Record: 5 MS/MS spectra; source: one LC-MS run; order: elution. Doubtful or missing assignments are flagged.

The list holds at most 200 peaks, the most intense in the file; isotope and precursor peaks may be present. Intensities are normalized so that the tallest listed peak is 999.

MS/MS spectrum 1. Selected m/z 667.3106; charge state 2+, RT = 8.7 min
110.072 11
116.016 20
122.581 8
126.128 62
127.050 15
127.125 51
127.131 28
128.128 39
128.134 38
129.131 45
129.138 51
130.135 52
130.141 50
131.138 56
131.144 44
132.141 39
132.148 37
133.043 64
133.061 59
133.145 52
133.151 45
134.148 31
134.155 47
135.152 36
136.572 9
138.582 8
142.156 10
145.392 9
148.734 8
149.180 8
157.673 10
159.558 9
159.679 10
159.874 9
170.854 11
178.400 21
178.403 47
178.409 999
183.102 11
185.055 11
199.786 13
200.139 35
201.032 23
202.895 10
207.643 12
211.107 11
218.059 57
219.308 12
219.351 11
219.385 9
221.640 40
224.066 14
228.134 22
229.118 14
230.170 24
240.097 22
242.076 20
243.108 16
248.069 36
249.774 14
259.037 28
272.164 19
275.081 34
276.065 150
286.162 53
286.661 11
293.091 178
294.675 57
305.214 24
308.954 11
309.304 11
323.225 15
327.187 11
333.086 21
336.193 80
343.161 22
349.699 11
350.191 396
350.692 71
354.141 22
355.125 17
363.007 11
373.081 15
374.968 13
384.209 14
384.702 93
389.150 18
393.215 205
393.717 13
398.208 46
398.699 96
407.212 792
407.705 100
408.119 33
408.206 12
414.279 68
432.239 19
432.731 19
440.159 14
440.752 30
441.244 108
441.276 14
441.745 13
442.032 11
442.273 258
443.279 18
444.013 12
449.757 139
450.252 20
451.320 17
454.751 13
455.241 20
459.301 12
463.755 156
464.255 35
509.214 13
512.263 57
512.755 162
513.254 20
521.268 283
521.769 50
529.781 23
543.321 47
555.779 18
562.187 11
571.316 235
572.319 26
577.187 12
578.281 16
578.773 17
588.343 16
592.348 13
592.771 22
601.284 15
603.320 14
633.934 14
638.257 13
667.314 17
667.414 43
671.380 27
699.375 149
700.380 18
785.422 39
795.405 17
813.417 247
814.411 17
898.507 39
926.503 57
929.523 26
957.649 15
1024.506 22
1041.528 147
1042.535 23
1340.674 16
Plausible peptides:
- [+304.2071]-HEQNIDC[+57.0215]GG, probability 99%
Modified residues: a TMTpro tag on the N-terminus and carbamidomethylation on C7; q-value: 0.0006
Assigned peaks: 293.09 = y3; 408.12 = y4; 442.27 = b1; 571.32 = b2; 699.38 = b3; 813.42 = b4; 407.21 = b4(2+); 926.50 = b5; 463.76 = b5(2+); 1041.53 = b6; 521.27 = b6(2+); 601.28 = b7(2+); 275.08 = y3-H2O; 795.41 = b4-H2O; 398.21 = b4-H2O(2+); 398.70 = b4-NH3(2+); 454.75 = b5-H2O(2+); 455.24 = b5-NH3(2+); 1024.51 = b6-NH3; 512.26 = b6-H2O(2+); 512.76 = b6-NH3(2+); 592.77 = b7-NH3(2+); 414.28 = a1; 543.32 = a2; 671.38 = a3; 785.42 = a4; 898.51 = a5; 667.31 = prec(2+); 200.14 = internal-NI-CO; 218.06 = internal-C[+57.0215]G; 228.13 = internal-NI; 229.12 = internal-ID; 243.11 = internal-QN; 248.07 = internal-DC[+57.0215]-CO; 276.07 = internal-DC[+57.0215]; 333.09 = internal-DC[+57.0215]G; 343.16 = internal-NID; 389.15 = internal-IDC[+57.0215]; 110.07 = Imm-H; 133.04 = Imm-C(cam); 305.21 = cleaved tag; 126.13 = tag reporter; 127.13 = tag reporter; 127.13 = tag reporter; 128.13 = tag reporter; 128.13 = tag reporter; 129.13 = tag reporter; 129.14 = tag reporter; 130.14 = tag reporter; 130.14 = tag reporter; 131.14 = tag reporter; 131.14 = tag reporter; 132.14 = tag reporter; 132.15 = tag reporter; 133.15 = tag reporter; 133.15 = tag reporter; 134.15 = tag reporter; 134.16 = tag reporter; 135.15 = tag reporter; 443.28 = b1+i; 464.26 = b5(2+)+i; 513.25 = b6-NH3(2+)+i; 521.77 = b6(2+)+i; 572.32 = b2+i; 700.38 = b3+i; 1042.54 = b6+i

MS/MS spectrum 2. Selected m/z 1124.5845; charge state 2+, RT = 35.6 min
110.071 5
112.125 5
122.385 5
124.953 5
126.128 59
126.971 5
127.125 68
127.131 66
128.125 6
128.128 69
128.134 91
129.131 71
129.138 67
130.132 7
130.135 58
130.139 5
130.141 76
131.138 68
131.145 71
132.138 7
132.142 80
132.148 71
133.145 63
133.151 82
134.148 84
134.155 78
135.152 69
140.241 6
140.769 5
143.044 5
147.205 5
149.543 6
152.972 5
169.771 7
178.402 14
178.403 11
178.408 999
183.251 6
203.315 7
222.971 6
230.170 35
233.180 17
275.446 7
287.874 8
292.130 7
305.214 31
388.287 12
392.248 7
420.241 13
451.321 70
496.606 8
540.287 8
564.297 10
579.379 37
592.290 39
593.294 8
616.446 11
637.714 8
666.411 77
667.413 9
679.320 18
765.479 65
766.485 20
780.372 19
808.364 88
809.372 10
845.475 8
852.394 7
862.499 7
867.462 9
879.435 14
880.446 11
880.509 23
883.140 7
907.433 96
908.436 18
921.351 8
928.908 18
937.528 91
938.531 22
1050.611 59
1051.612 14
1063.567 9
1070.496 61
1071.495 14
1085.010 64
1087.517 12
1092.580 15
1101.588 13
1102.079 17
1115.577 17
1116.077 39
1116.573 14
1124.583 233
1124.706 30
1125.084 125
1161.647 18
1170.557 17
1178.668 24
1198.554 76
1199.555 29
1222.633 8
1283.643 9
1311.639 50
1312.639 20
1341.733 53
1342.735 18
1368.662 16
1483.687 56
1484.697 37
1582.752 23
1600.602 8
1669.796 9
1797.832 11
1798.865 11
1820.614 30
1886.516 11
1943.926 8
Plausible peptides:
- [+304.2071]-S[+27.9949]GDSEVYQLGDVSQK[+304.2071], probability 85%
Modified residues: a TMTpro tag on the N-terminus, formylation on S1 and a TMTpro tag on K15; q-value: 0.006
Assigned peaks: 451.32 = y1; 579.38 = y2; 666.41 = y3; 765.48 = y4; 880.51 = y5; 937.53 = y6; 1050.61 = y7; 1178.67 = y8; 1341.73 = y9; 420.24 = b1; 592.29 = b3; 679.32 = b4; 808.36 = b5; 907.43 = b6; 1070.50 = b7; 1198.55 = b8; 1311.64 = b9; 1368.66 = b10; 1483.69 = b11; 1582.75 = b12; 1669.80 = b13; 1797.83 = b14; 862.50 = y5-H2O; 1161.65 = y8-NH3; 392.25 = a1; 564.30 = a3; 780.37 = a5; 879.44 = a6; 1170.56 = a8; 1283.64 = a9; 1115.58 = prec-H2O(2+); 1116.08 = prec-NH3(2+); 1124.58 = prec(2+); 292.13 = internal-YQ; 305.21 = cleaved tag; 126.13 = tag reporter; 127.13 = tag reporter; 127.13 = tag reporter; 128.13 = tag reporter; 128.13 = tag reporter; 128.13 = tag reporter; 129.13 = tag reporter; 129.14 = tag reporter; 130.13 = tag reporter; 130.14 = tag reporter; 130.14 = tag reporter; 130.14 = tag reporter; 131.14 = tag reporter; 131.15 = tag reporter; 132.14 = tag reporter; 132.14 = tag reporter; 132.15 = tag reporter; 133.15 = tag reporter; 133.15 = tag reporter; 134.15 = tag reporter; 134.16 = tag reporter; 135.15 = tag reporter; 593.29 = b3+i; 667.41 = y3+i; 766.49 = y4+i; 809.37 = b5+i; 880.45 = a6+i; 908.44 = b6+i; 938.53 = y6+i; 1051.61 = y7+i; 1071.50 = b7+i; 1116.57 = prec-NH3(2+)+i; 1125.08 = prec(2+)+i; 1199.56 = b8+i; 1312.64 = b9+i; 1342.74 = y9+i; 1484.70 = b11+i

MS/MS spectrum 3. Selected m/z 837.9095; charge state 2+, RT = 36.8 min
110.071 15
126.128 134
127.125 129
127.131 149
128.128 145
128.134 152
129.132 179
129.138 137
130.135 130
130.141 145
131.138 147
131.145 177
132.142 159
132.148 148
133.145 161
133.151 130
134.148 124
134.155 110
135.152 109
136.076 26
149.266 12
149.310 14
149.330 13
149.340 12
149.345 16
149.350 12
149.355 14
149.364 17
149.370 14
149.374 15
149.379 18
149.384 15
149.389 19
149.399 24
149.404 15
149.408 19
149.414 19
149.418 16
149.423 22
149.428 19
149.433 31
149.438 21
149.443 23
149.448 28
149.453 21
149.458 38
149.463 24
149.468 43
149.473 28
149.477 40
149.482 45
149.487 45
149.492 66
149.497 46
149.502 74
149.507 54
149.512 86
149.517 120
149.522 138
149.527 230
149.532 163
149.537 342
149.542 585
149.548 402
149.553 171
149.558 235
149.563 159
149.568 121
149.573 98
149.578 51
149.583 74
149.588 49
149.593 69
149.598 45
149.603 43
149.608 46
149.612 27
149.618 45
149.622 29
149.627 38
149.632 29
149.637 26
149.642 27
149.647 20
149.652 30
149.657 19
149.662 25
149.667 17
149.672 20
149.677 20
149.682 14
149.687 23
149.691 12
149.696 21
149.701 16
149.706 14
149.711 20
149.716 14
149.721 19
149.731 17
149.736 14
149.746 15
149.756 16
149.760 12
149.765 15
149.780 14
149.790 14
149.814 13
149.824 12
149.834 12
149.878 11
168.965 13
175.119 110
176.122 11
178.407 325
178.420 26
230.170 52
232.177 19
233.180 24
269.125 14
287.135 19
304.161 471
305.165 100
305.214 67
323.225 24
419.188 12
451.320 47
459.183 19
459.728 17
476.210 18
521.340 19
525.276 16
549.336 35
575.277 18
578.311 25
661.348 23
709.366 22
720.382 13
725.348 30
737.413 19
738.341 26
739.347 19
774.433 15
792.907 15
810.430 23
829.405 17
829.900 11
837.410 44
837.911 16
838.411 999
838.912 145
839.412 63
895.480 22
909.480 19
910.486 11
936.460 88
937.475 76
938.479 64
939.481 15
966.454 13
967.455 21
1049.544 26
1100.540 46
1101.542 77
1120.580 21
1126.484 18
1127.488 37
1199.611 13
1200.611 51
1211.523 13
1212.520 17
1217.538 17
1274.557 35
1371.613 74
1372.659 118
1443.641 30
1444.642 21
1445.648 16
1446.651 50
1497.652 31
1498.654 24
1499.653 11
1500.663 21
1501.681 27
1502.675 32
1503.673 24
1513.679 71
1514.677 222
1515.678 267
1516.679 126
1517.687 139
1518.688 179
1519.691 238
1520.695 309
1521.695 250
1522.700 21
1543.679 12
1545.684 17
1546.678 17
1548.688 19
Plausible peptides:
- [+304.2071]-PFC[+57.0215]EVYVGDER, probability 60%
Assigned peaks: 175.12 = y1; 304.16 = y2; 419.19 = y3; 476.21 = y4; 575.28 = y5; 738.34 = y6; 966.45 = y8; 1126.48 = y9; 549.34 = b2; 709.37 = b3; 937.48 = b5; 1100.54 = b6; 1199.61 = b7; 287.14 = y2-NH3; 459.18 = y4-NH3; 521.34 = a2; 909.48 = a5; 837.91 = prec(2+); 136.08 = Imm-Y; 305.21 = cleaved tag; 126.13 = tag reporter; 127.13 = tag reporter; 127.13 = tag reporter; 128.13 = tag reporter; 128.13 = tag reporter; 129.13 = tag reporter; 129.14 = tag reporter; 130.14 = tag reporter; 130.14 = tag reporter; 131.14 = tag reporter; 131.15 = tag reporter; 132.14 = tag reporter; 132.15 = tag reporter; 133.15 = tag reporter; 133.15 = tag reporter; 134.15 = tag reporter; 134.16 = tag reporter; 135.15 = tag reporter; 176.12 = y1+i; 305.17 = y2+i; 739.35 = y6+i; 910.49 = a5+i; 938.48 = b5+i; 939.48 = b5+2i

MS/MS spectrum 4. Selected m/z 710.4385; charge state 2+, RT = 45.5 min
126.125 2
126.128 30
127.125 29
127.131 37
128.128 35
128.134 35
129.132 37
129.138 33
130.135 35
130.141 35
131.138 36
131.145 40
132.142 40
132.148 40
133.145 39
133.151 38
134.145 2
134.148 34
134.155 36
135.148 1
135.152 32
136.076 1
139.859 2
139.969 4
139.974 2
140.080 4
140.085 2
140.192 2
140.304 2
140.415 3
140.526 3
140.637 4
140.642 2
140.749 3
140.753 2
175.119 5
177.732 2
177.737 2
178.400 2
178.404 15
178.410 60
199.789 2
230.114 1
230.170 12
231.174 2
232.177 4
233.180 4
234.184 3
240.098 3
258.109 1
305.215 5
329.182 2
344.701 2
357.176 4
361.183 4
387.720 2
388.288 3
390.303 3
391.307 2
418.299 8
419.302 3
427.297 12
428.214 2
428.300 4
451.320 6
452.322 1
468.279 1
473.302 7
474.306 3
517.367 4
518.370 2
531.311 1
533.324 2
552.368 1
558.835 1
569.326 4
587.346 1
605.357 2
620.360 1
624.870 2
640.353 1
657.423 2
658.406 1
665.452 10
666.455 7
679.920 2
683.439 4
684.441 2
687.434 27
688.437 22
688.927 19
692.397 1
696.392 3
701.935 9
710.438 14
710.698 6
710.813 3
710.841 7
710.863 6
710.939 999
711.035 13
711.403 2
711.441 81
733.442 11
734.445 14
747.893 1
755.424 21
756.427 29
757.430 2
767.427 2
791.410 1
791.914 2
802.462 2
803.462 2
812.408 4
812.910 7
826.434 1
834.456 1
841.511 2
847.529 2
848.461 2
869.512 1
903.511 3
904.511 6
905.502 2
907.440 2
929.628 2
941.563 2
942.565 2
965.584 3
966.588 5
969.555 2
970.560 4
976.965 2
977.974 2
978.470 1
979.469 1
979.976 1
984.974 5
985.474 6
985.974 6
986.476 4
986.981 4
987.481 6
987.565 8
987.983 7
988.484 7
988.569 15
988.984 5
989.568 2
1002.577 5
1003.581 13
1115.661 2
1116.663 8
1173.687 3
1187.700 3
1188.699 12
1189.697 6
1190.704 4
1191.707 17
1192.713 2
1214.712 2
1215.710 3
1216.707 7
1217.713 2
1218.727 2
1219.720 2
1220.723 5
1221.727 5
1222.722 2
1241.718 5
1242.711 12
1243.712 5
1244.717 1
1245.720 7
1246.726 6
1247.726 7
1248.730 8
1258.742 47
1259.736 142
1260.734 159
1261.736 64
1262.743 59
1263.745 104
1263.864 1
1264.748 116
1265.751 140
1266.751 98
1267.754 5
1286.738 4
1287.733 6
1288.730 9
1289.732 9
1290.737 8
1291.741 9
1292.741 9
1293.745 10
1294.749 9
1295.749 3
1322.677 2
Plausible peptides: no peptide assigned

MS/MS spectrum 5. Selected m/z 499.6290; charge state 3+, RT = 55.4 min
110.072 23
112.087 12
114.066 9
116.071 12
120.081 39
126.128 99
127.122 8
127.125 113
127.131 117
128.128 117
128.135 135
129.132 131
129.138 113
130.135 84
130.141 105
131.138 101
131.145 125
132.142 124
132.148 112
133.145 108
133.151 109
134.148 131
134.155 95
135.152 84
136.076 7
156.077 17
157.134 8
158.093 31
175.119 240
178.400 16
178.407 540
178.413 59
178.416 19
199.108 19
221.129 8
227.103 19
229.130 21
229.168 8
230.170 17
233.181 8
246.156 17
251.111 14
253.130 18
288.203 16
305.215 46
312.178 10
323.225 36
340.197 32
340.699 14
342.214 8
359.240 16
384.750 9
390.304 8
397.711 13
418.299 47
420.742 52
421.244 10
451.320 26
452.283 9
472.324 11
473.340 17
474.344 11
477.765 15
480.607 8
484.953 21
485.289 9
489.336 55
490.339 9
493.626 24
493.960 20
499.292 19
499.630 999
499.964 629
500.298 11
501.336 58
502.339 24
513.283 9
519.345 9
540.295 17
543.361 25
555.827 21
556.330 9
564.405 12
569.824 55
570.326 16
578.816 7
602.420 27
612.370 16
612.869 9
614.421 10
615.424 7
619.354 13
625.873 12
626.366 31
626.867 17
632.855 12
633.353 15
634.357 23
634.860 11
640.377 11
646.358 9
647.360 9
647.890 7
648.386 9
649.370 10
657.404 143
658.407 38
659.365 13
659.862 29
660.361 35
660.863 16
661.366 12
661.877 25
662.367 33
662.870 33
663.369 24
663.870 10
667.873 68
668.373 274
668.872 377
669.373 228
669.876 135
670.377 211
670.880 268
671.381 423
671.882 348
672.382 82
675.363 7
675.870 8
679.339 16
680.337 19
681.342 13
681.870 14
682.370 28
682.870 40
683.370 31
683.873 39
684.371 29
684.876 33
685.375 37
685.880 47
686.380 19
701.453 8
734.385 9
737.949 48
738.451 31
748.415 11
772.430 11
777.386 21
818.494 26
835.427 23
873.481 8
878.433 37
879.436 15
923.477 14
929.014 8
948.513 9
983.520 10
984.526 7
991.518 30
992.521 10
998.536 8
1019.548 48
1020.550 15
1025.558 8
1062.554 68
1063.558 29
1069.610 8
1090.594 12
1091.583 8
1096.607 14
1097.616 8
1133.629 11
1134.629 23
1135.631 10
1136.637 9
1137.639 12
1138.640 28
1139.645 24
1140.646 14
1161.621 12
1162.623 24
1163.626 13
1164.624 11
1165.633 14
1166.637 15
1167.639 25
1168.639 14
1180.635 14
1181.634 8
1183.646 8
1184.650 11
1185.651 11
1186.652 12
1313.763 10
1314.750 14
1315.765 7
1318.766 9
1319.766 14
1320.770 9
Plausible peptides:
- [+304.2071]-IALTDNALIAR with a sodium ion in place of a proton (+21.982 Da); the site is not settled, probability 90%
Assigned peaks: 175.12 = y1; 246.16 = y2; 359.24 = y3; 472.32 = y4; 543.36 = y5; 657.40 = y6; 397.71 = y7(2+); 540.30 = y10(2+); 418.30 = b1; 489.34 = b2; 602.42 = b3; 1025.56 = b7; 1138.64 = b8; 158.09 = y1-NH3; 229.13 = y2-NH3; 342.21 = y3-NH3; 640.38 = y6-NH3; 777.39 = y7-NH3; 878.43 = y8-NH3; 991.52 = y9-NH3; 1062.55 = y10-NH3; 390.30 = a1; 493.63 = prec-H2O(3+); 499.63 = prec(3+); 112.09 = Imm-R-NH3; 305.22 = cleaved tag; 126.13 = tag reporter; 127.12 = tag reporter; 127.13 = tag reporter; 127.13 = tag reporter; 128.13 = tag reporter; 128.14 = tag reporter; 129.13 = tag reporter; 129.14 = tag reporter; 130.14 = tag reporter; 130.14 = tag reporter; 131.14 = tag reporter; 131.15 = tag reporter; 132.14 = tag reporter; 132.15 = tag reporter; 133.15 = tag reporter; 133.15 = tag reporter; 134.15 = tag reporter; 134.16 = tag reporter; 135.15 = tag reporter; 490.34 = b2+i; 493.96 = prec-H2O(3+)+i; 499.96 = prec(3+)+i; 500.30 = prec(3+)+2i; 658.41 = y6+i; 879.44 = y8-NH3+i; 992.52 = y9-NH3+i; 1063.56 = y10-NH3+i; 1139.65 = b8+i; 1140.65 = b8+2i

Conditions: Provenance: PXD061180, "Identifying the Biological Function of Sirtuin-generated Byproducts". Source organism: Homo sapiens. Recorded for this sample: strain: HCT116; material: cell lysate; extract: soluble fraction after 48-58 °C heat gradient; multiplexed treatments: water control, O-acetyl-ADP-ribose, ADP-ribose, nicotinamide, NAD, AMP (1 mM each). The proteins were cleaved with trypsin. Setup: Orbitrap Fusion Lumos, HCD.